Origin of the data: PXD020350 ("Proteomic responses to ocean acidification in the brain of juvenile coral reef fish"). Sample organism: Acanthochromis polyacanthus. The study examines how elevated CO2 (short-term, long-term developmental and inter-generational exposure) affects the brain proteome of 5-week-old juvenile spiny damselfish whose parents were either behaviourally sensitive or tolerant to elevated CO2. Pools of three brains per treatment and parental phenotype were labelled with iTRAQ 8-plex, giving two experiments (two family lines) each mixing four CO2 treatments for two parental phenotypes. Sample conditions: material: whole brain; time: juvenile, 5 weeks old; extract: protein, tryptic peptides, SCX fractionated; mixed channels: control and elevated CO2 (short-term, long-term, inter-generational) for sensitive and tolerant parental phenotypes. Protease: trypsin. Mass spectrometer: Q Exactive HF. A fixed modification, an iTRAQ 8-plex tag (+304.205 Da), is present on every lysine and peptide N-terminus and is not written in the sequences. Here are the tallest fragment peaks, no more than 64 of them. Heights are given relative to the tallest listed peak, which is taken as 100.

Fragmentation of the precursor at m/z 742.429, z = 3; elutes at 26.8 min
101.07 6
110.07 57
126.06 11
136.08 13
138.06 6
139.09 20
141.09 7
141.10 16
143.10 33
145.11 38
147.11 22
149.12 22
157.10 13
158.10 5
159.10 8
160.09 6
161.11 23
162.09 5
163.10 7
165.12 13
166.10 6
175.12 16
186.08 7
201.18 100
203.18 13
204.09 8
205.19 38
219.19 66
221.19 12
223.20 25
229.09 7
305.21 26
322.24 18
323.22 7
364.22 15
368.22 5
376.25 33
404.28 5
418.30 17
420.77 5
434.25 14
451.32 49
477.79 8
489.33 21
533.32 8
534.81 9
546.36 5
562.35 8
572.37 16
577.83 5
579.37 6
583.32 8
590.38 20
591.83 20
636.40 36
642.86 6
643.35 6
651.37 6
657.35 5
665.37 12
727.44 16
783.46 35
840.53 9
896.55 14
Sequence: AITHLNNNFLFGQK
Estimated confidence: confident, 99%
Calculated mass: 2224.2578 Da
Bonds covered: 13 of 13
Precursor neutral mass: 2224.265 Da
Peaks accounted for: 451.32 (y1); 579.37 (y2); 636.40 (y3); 783.46 (y4); 896.55 (y5); 376.25 (b1); 489.33 (b2); 590.38 (b3); 727.44 (b4); 364.22 (b4^2+); 840.53 (b5); 420.77 (b5^2+); 477.79 (b6^2+); 534.81 (b7^2+); 591.83 (b8^2+); 665.37 (b9^2+); 562.35 (y2-17); 572.37 (b3-18); 583.32 (b8-17^2+); 101.07 (imm(Q)); 110.07 (imm(H)); 305.21 (tag ion)